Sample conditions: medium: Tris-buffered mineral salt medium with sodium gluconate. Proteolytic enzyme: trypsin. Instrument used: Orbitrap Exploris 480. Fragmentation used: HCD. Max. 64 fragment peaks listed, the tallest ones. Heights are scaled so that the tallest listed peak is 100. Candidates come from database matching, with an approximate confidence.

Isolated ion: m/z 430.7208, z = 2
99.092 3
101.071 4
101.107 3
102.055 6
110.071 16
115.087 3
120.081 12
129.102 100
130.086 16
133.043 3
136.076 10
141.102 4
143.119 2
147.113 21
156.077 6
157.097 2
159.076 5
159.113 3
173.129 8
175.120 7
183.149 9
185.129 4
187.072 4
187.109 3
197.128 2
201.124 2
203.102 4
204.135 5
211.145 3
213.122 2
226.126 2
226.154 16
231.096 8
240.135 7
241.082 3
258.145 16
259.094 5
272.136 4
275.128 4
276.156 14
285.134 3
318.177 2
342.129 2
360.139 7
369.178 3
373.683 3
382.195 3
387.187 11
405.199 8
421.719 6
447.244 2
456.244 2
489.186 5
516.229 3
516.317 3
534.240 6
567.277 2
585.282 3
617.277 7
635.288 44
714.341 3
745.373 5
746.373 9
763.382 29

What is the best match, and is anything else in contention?
PKTEEEK
P(correct): 99%
Competing matches: none close

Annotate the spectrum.
147.113: y1; 276.156: y2; 405.199: y3; 534.240: y4; 635.288: y5; 763.382: y6; 382.195: y6++; 226.154: b2; 456.244: b4; 585.282: b5; 129.102: y1-H2O; 130.086: y1-NH3; 258.145: y2-H2O; 387.187: y3-H2O; 516.229: y4-H2O; 617.277: y5-H2O; 745.373: y6-H2O; 373.683: y6-NH3++; 567.277: b5-H2O; 421.719: prec-H2O++; 203.102: int. TE-CO; 231.096: int. TE; 241.082: int. EE-H2O; 259.094: int. EE; 342.129: int. TEE-H2O; 360.139: int. TEE; 489.186: int. TEEE; 101.107: imm K; 102.055: imm E